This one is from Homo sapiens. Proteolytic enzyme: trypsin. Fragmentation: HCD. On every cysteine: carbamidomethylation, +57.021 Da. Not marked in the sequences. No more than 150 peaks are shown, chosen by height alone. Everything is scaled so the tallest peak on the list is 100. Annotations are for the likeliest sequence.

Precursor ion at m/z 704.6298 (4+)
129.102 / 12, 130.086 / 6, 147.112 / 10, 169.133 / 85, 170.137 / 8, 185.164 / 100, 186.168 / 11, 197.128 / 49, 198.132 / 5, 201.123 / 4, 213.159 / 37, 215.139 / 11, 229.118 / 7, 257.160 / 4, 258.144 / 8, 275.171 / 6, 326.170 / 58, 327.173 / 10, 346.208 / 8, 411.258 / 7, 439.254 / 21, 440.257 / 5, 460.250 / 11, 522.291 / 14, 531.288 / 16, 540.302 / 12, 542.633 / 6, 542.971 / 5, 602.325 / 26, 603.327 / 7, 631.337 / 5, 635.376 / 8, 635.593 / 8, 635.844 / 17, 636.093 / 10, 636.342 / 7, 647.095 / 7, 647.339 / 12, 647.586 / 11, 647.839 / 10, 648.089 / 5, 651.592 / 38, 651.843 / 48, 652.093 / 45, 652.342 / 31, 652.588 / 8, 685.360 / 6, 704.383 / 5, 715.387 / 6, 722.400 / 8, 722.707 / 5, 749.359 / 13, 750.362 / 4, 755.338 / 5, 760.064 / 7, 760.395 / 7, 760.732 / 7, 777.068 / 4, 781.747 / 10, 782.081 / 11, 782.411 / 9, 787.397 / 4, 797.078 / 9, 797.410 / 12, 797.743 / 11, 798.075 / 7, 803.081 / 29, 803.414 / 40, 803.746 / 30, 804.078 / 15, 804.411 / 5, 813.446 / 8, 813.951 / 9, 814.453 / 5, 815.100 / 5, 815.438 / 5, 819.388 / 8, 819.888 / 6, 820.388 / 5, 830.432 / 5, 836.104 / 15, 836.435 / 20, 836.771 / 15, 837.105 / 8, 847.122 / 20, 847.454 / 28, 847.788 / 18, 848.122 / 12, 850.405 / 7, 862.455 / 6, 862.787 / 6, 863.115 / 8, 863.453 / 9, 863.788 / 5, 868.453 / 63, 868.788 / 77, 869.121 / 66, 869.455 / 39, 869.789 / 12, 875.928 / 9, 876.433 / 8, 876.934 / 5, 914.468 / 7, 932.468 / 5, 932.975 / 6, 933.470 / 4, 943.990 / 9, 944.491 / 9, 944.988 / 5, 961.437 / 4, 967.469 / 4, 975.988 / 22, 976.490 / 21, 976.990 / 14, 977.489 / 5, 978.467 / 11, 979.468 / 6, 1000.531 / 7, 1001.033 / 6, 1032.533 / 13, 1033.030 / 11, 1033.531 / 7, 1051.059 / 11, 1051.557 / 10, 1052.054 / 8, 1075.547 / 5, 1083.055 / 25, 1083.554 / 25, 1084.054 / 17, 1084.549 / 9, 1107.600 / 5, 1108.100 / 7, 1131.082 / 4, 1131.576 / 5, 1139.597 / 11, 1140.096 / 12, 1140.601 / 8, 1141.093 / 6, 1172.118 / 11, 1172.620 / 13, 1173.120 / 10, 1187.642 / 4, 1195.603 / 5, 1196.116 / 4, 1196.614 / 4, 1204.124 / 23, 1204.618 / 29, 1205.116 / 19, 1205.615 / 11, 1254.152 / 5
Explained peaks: 185.164 is a_2; 169.133 is int. VP-CO; 868.788 is y_23+++ 13C; 869.121 is y_23+++ 13C2; 868.453 is y_23+++; 326.170 is int. PVE; 197.128 is int. VP; 651.843 is y_23++++ 13C; 652.093 is y_23++++ 13C2; 803.414 is y_21+++ 13C; 869.455 is y_23+++ 13C3; 651.592 is y_23++++; 213.159 is b_2; 652.342 is y_23++++ 13C3; 803.746 is y_21+++ 13C2; 1204.618 is y_21++ 13C; 803.081 is y_21+++; 602.325 is y_6; 1083.554 is y_19++ 13C; 1083.055 is y_19++; 1204.124 is y_21++; 975.988 is y_17++; 976.490 is y_17++ 13C; 439.254 is int. PVEI; 836.435 is y_22+++ 13C; 1205.116 is y_21++ 13C2; 1084.054 is y_19++ 13C2; 531.288 is y_5; 836.104 is y_22+++; 836.771 is y_22+++ 13C2; 804.078 is y_21+++ 13C3; 976.990 is y_17++ 13C2; 1032.533 is y_18++; 1172.620 is y_21-CH4SO++ 13C; 749.359 is y_7; 1140.096 is y_20++ 13C; 129.102 is y_1-H2O; 540.302 is int. PVEIT; 1172.118 is y_21-CH4SO++; 1139.597 is y_20++; 978.467 is y_9; 1033.030 is y_18++ 13C; 186.168 is a_2 13C; 460.250 is y_4; 1205.615 is y_21++ 13C3; 215.139 is int. IT; 1051.059 is y_19-CH4SO++; 327.173 is int. PVE 13C; 147.112 is y_1; 1051.557 is y_19-CH4SO++ 13C; 1173.120 is y_21-CH4SO++ 13C2; 943.990 is y_17-CH4SO++; 944.491 is y_17-CH4SO++ 13C; 1084.549 is y_19++ 13C3; 875.928 is y_15++; 837.105 is y_22+++ 13C3; 819.388 is y_14++; 346.208 is y_3; 1140.601 is y_20++ 13C2; 1052.054 is y_19-CH4SO++ 13C2; 258.144 is y_2-NH3; 876.433 is y_15++ 13C; 170.137 is int. VP-CO 13C; 760.064 is y_20+++; 760.732 is y_20+++ 13C2; 850.405 is y_8; 603.327 is y_6 13C; 1000.531 is y_18-CH4SO++; 760.395 is y_20+++ 13C; 1108.100 is b_19++ 13C; 914.468 is y_9-CH4SO; 1033.531 is y_18++ 13C2; 229.118 is int. VE; 130.086 is y_1-NH3; 819.888 is y_14++ 13C; 275.171 is y_2; 685.360 is y_7-CH4SO; 932.975 is y_16++ 13C; 1001.033 is y_18-CH4SO++ 13C; 979.468 is y_9 13C; 1141.093 is y_20++ 13C3; 755.338 is y_13++; 932.468 is y_16++; 876.934 is y_15++ 13C2; 820.388 is y_14++ 13C2; 1195.603 is y_21-NH3++; 1131.576 is y_20-NH3++ 13C; 1107.600 is b_19++; 198.132 is int. VP 13C; 977.489 is y_17++ 13C3; 440.257 is int. PVEI 13C; 944.988 is y_17-CH4SO++ 13C2; 201.123 is int. IS; 961.437 is y_9-NH3; 933.470 is y_16++ 13C2; 1131.082 is y_20-NH3++; 257.160 is y_2-H2O; 967.469 is y_17-NH3++; 750.362 is y_7 13C
Assignment: IVPVEITISLLKREMDQTM[+15.9949]AANAQK
ID confidence: almost certain
Theoretical neutral mass: 2814.4983 Da
Precursor error: -2.9 ppm
Cleavages seen: 20 of 24
Neutral mass: 2814.490 Da
Order not shown by the fragments: I1-V2, R13-D16